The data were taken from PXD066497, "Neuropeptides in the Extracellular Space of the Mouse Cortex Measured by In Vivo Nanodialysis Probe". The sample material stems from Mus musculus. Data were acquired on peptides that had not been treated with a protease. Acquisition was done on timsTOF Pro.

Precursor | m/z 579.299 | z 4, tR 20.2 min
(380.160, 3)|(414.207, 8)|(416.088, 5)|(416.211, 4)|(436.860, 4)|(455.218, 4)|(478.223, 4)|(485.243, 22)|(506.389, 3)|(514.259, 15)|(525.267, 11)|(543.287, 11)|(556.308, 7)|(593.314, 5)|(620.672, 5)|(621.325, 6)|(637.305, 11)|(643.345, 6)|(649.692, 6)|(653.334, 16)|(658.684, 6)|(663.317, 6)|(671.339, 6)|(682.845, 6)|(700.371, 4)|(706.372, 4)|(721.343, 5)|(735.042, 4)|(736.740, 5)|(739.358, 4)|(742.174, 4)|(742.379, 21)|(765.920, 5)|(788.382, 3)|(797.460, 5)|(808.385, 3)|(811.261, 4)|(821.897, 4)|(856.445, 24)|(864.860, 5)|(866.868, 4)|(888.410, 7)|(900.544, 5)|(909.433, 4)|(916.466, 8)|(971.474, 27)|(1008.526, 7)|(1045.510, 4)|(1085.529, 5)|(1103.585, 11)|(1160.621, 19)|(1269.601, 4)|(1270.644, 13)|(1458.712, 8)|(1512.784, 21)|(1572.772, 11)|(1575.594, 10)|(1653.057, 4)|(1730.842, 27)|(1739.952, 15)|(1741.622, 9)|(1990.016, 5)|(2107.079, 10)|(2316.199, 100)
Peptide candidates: {"(ac)-AGRSAVSASSKWLDGFRKWY": "90%"}
Modifications: acetylation on the N-terminus; Molecular formula: C106H156N30O29; Monoisotopic mass: 2313.1654 Da; Source protein: Cytochrome b-c1 complex subunit 7 (Uqcrb, Q9D855); Residues: 2-21; Species: Mus musculus; Measured neutral mass: 2313.167 Da
Peak assignments: 856.445 [y6] | 971.474 [y7] | 1270.644 [y9] | 1572.772 [y12] | 1730.842 [y14] | 414.207 [b4] | 485.243 [b5] | 671.339 [b7] | 742.379 [b8] | 916.466 [b10] | 1458.712 [b14] | 653.334 [b7-H2O] | 514.259 [b11-NH3++] | 721.343 [b14-NH3++] | 643.345 [a7] | 543.287 [internal KWLD]